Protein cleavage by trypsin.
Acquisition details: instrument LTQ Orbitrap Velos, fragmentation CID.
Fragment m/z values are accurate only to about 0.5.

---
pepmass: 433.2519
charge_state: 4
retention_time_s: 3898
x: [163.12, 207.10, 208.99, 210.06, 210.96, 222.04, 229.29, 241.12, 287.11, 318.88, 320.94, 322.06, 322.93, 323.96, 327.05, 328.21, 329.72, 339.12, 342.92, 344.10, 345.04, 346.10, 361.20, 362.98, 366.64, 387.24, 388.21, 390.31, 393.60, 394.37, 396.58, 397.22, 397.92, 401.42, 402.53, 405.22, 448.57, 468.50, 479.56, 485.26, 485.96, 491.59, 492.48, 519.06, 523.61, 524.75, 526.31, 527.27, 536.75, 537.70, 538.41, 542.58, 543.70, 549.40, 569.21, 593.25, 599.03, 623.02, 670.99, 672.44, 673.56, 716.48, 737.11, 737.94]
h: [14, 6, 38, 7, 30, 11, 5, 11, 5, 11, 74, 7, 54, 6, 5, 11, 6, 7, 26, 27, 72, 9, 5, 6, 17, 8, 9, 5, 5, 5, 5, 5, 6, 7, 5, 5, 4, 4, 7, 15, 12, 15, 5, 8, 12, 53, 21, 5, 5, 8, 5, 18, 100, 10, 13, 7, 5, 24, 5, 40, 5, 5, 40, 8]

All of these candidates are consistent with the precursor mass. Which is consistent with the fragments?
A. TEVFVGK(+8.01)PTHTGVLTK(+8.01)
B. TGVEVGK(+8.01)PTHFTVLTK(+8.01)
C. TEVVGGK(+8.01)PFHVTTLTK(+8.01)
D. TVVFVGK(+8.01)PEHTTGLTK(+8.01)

B fits best. Ion types: b and y; matched: 10 for A, 19 for B, 10 for C and 7 for D.

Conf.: 99%
Annotation:
- y8 3+, 318.88
- y13 3+, 491.59
- y14 3+, 524.75
- y9 2+, 526.31
- y15 3+, 543.70
- y5, 569.21
- y11 2+ or b12-H2O 2+, 623.02
- y12 2+, 672.44
- y13 2+, 737.11